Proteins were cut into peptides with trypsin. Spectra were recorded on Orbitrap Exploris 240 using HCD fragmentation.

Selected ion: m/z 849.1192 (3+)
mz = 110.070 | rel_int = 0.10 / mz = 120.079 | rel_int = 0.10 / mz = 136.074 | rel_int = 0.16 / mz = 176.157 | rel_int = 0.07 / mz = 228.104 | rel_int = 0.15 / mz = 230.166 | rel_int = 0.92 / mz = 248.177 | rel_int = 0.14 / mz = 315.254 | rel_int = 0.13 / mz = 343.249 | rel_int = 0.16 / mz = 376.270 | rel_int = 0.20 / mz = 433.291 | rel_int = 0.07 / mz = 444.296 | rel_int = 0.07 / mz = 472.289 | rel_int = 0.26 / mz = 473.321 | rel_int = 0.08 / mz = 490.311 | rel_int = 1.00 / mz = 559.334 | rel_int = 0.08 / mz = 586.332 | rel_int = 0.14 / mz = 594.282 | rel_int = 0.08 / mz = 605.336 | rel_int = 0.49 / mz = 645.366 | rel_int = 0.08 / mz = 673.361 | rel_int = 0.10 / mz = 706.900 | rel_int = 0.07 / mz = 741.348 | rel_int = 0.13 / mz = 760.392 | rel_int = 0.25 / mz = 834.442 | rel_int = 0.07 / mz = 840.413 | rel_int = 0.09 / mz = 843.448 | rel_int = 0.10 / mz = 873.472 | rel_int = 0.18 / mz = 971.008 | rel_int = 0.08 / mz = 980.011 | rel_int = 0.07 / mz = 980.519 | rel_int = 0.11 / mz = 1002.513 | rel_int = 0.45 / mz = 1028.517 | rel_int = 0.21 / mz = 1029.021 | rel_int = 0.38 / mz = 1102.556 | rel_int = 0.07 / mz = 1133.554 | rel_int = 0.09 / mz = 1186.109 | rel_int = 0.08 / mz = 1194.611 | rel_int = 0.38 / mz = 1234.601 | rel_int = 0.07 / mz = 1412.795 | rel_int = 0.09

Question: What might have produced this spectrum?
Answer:
1. (+229.16)-LENSSLEMTTTFK(+229.16)N(+0.98)GGK(+229.16) [confident, 99%]

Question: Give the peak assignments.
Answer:
| m/z | ion |
|---|---|
| 120.079 | F immonium |
| 230.166 | intact tag |
| 315.254 | a1 |
| 343.249 | b1 |
| 376.270 | y1 |
| 433.291 | y2 |
| 444.296 | a2 |
| 472.289 | b2 |
| 490.311 | y3 |
| 586.332 | b3 |
| 605.336 | y4 |
| 645.366 | a4 |
| 673.361 | b4 |
| 706.900 | y9^2+ |
| 760.392 | b5 |
| 843.448 | precursor-NH3^3+ |
| 873.472 | b6 |
| 971.008 | b13^2+ |
| 980.519 | y14^2+ |
| 1002.513 | b7 |
| 1028.517 | b14^2+ |
| 1029.021 | y15-NH3^2+ |
| 1133.554 | b8 |
| 1234.601 | b9 |
| 1412.795 | y9 |